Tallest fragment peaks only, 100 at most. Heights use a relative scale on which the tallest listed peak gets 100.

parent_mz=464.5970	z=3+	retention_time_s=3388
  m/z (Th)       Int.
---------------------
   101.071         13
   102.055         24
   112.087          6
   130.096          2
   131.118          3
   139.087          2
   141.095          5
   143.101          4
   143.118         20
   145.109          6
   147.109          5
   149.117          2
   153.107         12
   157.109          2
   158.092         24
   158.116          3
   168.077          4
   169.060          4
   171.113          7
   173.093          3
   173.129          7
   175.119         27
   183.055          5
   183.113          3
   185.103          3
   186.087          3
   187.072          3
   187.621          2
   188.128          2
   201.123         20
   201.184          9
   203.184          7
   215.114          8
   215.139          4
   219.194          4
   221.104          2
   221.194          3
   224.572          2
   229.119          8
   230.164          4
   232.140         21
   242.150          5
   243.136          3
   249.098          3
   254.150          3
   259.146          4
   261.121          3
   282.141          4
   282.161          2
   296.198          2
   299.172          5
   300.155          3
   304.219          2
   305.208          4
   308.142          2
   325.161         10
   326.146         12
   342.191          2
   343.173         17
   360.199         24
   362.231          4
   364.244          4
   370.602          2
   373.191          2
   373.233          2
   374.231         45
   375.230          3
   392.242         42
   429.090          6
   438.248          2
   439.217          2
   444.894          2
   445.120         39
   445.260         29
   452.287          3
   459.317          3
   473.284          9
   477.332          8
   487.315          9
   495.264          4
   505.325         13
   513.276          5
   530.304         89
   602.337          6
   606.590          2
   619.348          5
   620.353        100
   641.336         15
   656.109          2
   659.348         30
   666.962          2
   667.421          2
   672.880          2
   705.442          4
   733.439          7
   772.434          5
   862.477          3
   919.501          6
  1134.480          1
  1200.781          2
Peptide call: (itraq8)-SLDLEGLQGR - 0.99
Modifications: an iTRAQ 8-plex tag on the N-terminus; Precursor error: -2.2 ppm; Bonds covered: 9 of 9; Stretches of unproven order: none
Peak annotations: Q immonium 101.071, E immonium 102.055, R-NH3 immonium 112.087, internal GL-CO 143.118, y1-H2O 157.109, y1-NH3 158.092, internal EG-H2O 169.060, internal GL 171.113, y1 175.119, internal QG 186.087, internal EG 187.072, internal LD-CO 201.123, y2-NH3 215.114, internal LE-CO 215.139, internal LD 229.119, y2 232.140, internal LQ 242.150, internal LE 243.136, internal LEG-H2O 282.141, internal GLQ 299.172, internal LEG 300.155, tag ion 305.208, y3-H2O 342.191, y3-NH3 343.173, y3 360.199, a1 364.244, b1 392.242, y4 473.284, a2 477.332, b2-H2O 487.315, b2 505.325, y5-NH3 513.276, y5 530.304, b3-H2O 602.337, b3 620.353, y6-H2O 641.336, y6 659.348, a4 705.442, b4 733.439, y7 772.434, b5 862.477, b6 919.501

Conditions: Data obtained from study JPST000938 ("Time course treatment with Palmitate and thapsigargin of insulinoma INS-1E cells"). The sample was taken from Rattus rattus. Sample details: material: INS-1E insulinoma cells; strain: INS-1E. The proteins were cleaved with trypsin. Tandem mass spectra were obtained on LTQ Orbitrap Velos by means of HCD fragmentation.